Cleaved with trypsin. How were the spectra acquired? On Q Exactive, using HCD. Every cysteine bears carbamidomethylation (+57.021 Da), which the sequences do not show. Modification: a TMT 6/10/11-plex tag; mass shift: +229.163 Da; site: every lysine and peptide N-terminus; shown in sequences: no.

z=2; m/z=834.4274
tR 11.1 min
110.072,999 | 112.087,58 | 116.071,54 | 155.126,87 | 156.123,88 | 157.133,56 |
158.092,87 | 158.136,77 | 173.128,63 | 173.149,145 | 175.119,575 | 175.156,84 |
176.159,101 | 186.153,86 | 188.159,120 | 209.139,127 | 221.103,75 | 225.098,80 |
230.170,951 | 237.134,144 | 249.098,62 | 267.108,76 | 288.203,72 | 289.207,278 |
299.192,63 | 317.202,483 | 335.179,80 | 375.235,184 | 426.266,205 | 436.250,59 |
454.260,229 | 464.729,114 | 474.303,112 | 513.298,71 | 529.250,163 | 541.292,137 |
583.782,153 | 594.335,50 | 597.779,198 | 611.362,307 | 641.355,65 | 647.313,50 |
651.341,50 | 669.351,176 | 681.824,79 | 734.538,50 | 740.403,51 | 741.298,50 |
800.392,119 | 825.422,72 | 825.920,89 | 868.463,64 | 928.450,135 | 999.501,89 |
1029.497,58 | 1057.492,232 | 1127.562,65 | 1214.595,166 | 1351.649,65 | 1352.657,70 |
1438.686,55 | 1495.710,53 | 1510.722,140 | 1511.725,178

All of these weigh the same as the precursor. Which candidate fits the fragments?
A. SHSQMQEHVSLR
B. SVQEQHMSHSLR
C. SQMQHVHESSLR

The answer is SHSQMQEHVSLR, option A.

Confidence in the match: near certain, 99%
Ions assigned: H immonium at 110.072, R-NH3 immonium at 112.087, y_1-NH3 at 158.092, y_1 at 175.119, int. HV-CO at 209.139, int. HS at 225.098, whole tag at 230.170, int. HV at 237.134, int. EH-H2O at 249.098, int. EH at 267.108, y_2 at 288.203, a_1 at 289.207, b_1 at 317.202, y_3 at 375.235, a_2 at 426.266, b_2-H2O at 436.250, b_2 at 454.260, b_6++ at 464.729, y_4 at 474.303, a_3 at 513.298, b_7++ at 529.250, b_3 at 541.292, y_5-NH3 at 594.335, b_8++ at 597.779, y_5 at 611.362, a_4 at 641.355, b_9++ at 647.313, b_4-H2O at 651.341, b_4 at 669.351, b_10-H2O++ at 681.824, y_6 at 740.403, b_5 at 800.392, precursor-H2O++ at 825.422, precursor-NH3++ at 825.920, y_7 at 868.463, b_6 at 928.450, y_8 at 999.501, a_7 at 1029.497, b_7 at 1057.492, y_9 at 1127.562, y_10 at 1214.595, y_11 at 1351.649, y_11 isotope at 1352.657